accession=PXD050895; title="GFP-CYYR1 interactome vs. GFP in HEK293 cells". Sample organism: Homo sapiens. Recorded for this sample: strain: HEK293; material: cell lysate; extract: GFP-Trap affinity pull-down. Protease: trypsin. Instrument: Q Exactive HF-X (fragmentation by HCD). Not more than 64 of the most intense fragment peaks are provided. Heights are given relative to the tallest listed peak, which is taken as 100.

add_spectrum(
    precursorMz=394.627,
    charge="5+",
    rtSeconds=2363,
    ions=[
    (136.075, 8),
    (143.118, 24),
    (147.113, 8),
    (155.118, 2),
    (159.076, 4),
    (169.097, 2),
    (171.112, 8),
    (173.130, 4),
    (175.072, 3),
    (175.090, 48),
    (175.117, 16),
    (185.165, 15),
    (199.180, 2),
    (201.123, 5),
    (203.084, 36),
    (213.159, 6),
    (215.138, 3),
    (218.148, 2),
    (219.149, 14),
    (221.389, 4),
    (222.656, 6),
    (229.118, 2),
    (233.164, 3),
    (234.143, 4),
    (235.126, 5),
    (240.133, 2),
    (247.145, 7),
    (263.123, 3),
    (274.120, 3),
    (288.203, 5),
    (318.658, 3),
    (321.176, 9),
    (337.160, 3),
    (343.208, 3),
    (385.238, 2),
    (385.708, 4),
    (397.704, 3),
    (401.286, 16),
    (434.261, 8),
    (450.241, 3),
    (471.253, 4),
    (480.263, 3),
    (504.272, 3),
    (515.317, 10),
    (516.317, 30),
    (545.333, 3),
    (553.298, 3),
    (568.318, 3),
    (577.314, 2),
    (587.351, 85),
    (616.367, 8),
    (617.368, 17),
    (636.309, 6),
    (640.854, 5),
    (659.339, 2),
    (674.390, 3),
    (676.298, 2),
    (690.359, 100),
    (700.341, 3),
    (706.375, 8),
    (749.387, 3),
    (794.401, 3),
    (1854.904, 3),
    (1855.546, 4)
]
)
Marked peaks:
m/z 147.113: y1+
m/z 185.165: a2+
m/z 213.159: b2+
m/z 471.253: y14+++
m/z 504.272: y15+++
m/z 553.298: y16+++
m/z 640.854: y13++
m/z 706.375: y14++
First choice: VLVFVMGKEGVHGGGLNKK
Probability correct: 90%
Modified residues: none; Monoisotopic mass: 1968.0979 Da; Share of listed intensity explained: 8%; Cleavages seen: 6 of 18; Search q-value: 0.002; Protein match: Profilin-2 (PFN2, P35080); Species: Homo sapiens; Precursor neutral mass: 1968.099 Da
Further peaks fit a co-eluting peptide: VCADLIR, 2+, precursor 395.22. Ions: y1+ 175.117, b2+ 203.084, b3+ 274.120, y2+ 288.203, y3+ 401.286, y5+ 587.351, y6+ 690.359